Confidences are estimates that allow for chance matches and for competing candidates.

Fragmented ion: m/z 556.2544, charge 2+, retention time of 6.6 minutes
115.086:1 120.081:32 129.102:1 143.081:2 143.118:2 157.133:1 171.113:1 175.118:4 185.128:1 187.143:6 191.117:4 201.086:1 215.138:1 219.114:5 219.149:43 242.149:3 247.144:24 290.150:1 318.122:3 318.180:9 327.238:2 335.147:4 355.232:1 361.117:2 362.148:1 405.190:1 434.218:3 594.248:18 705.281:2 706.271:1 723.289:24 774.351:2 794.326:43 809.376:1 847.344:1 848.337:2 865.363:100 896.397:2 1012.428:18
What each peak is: 175.12 y1 | 335.15 y2 | 434.22 y3 | 594.25 y4 | 723.29 y5 | 362.15 y5^2+ | 794.33 y6 | 865.36 y7 | 1012.43 y8 | 247.14 b2 | 318.18 b3 | 318.12 y2-NH3 | 705.28 y5-H2O | 848.34 y7-NH3 | 219.15 a2 | 115.09 int AA-CO | 143.08 int AA | 191.12 int FA-CO | 201.09 int AE | 219.11 int FA | 290.15 int FAA | 361.12 int AEC[+57.0215] | 120.08 immonium F
ID: VFAAEC[+57.0215]VC[+57.0215]R (very strong)
Modified residues: carbamidomethylation on C6 and carbamidomethylation on C8 | Chemical formula: C46H74N14O14S2 | Theoretical neutral mass: 1110.4950 Da | Explained intensity: 92% | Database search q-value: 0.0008 | Observed mass: 1110.494 Da | Residues the ladder does not order: none

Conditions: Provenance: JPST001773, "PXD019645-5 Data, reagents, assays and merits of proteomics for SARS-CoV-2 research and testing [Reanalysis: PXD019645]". Digestion enzyme: trypsin. Instrument | Orbitrap Fusion Lumos.